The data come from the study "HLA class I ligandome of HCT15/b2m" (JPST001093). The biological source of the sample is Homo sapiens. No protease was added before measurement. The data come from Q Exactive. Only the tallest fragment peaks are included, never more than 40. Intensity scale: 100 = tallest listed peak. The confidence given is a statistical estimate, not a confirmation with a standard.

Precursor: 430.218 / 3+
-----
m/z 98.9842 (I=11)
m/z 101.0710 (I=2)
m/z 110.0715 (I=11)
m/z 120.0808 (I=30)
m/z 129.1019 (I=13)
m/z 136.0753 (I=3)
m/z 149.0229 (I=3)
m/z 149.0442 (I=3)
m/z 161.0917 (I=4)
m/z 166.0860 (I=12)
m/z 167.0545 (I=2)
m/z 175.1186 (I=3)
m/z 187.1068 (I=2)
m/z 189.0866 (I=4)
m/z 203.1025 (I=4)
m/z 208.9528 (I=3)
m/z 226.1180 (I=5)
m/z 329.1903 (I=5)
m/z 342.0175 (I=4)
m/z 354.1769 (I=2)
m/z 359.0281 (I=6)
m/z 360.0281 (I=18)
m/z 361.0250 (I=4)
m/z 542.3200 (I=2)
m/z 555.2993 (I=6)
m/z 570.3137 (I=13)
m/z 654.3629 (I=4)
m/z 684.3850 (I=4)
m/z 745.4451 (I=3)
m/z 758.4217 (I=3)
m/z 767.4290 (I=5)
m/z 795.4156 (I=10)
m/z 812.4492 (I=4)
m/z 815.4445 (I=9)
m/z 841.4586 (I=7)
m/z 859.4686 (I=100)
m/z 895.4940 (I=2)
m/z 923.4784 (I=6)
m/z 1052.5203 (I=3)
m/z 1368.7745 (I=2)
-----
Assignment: RYIHPQQEAF
Confidence: firm, 99%
Runners-up: none
Modified residues: none | Formula: C59H85N17O16 | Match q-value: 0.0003 | Precursor neutral mass: 1287.632 Da | Residues the ladder does not order: R1-H4, P5-Q6
Fragment annotation:
101.0710 → immonium Q
110.0715 → immonium H
120.0808 → immonium F
136.0753 → immonium Y
166.0860 → y1
354.1769 → internal PQQ
542.3200 → a4
570.3137 → b4
767.4290 → a6
795.4156 → b6
923.4784 → b7
1052.5203 → b8